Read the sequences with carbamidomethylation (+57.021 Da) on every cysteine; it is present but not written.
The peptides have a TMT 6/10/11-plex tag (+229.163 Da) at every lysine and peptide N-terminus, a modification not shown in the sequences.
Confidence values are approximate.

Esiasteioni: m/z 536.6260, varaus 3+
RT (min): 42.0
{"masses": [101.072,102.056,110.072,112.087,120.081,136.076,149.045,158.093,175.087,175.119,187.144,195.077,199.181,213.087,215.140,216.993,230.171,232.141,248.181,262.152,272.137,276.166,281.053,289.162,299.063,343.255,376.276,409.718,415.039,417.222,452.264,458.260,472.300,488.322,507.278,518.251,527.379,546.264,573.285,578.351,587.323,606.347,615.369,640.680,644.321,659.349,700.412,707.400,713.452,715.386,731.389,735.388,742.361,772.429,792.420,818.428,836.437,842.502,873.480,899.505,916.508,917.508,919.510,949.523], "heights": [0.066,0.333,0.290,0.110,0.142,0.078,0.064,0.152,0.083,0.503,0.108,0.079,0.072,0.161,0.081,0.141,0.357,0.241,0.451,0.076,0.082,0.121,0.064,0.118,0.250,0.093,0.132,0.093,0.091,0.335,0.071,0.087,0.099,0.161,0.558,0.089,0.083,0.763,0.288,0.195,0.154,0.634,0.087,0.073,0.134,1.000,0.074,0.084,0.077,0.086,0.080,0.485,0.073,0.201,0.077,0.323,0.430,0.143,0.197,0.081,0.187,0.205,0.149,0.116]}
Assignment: GYGVETLLEQNR
How sure: very strong
Modifications: only the fixed ones; Calculated mass: 1606.8518 Da; Measured neutral mass: 1606.856 Da; Stretches of unproven order: G1-G3
Assignments: 659.349 = y5, 546.264 = y4, 606.347 = b4, 507.278 = b3, 175.119 = y1, 735.388 = b5, 836.437 = b6, 230.171 = intact tag, 417.222 = y3, 102.056 = E immonium, 818.428 = b6-H2O, 772.429 = y6, 873.480 = y7, 578.351 = a4, 158.093 = y1-NH3, 289.162 = y2, 949.523 = b7, 112.087 = R-NH3 immonium, 187.144 = int(TL-CO), 272.137 = y2-NH3, 215.140 = int(TL), 136.076 = Y immonium, 101.072 = Q immonium

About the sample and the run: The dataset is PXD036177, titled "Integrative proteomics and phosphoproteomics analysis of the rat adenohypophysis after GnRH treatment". Organism(s): Rattus norvegicus. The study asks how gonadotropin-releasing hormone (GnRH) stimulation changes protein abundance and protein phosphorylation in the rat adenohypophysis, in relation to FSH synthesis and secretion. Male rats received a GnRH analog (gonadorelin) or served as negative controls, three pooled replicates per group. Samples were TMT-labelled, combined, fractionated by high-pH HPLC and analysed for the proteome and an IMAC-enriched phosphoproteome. enzyme=trypsin. Acquisition: HCD on Q Exactive HF.